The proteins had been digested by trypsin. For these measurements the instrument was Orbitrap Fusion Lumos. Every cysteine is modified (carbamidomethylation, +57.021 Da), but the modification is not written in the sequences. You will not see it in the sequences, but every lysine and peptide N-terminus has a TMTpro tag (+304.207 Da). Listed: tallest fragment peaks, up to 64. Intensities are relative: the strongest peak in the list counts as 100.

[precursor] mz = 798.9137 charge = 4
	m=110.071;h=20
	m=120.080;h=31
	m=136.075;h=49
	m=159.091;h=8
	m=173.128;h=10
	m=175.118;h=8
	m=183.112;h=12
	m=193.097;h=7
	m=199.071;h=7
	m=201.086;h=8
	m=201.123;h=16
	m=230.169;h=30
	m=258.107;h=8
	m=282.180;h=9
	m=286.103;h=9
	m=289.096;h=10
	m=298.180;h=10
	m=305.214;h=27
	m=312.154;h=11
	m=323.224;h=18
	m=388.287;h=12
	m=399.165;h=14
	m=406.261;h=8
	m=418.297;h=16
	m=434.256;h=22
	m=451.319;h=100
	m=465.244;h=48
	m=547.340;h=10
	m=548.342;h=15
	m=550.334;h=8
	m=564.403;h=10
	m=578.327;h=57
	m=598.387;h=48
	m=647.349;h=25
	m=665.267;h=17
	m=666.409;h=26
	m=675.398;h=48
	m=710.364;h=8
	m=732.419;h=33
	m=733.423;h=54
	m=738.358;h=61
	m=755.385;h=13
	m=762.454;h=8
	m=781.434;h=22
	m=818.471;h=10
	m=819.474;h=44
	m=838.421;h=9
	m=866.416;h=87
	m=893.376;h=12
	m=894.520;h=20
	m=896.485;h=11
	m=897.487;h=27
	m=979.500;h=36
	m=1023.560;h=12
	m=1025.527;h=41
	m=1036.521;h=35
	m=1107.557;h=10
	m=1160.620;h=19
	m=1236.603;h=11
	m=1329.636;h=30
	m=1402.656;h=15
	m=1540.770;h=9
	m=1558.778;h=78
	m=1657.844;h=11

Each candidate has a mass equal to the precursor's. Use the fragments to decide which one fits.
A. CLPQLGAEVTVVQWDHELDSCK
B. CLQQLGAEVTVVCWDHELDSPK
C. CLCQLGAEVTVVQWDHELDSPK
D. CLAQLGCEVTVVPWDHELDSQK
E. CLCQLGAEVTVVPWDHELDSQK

E fits best.

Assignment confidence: near certain
Peak identities:
451.319 → y(1)
666.409 → y(3)
781.434 → y(4)
894.520 → y(5)
1023.560 → y(6)
1160.620 → y(7)
1558.778 → y(10)
1657.844 → y(11)
465.244 → b(1)
578.327 → b(2)
738.358 → b(3)
866.416 → b(4)
979.500 → b(5)
1036.521 → b(6)
1107.557 → b(7)
1236.603 → b(8)
1540.770 → y(10)-H2O
550.334 → a(2)
710.364 → a(3)
838.421 → a(4)
173.128 → internal-VT-CO
183.112 → internal-VT-H2O
201.086 → internal-AE
201.123 → internal-VT
258.107 → internal-GAE
289.096 → internal-CQ
399.165 → internal-PWD
665.267 → internal-PWDHE
110.071 → Imm-H
159.091 → Imm-W
305.214 → whole tag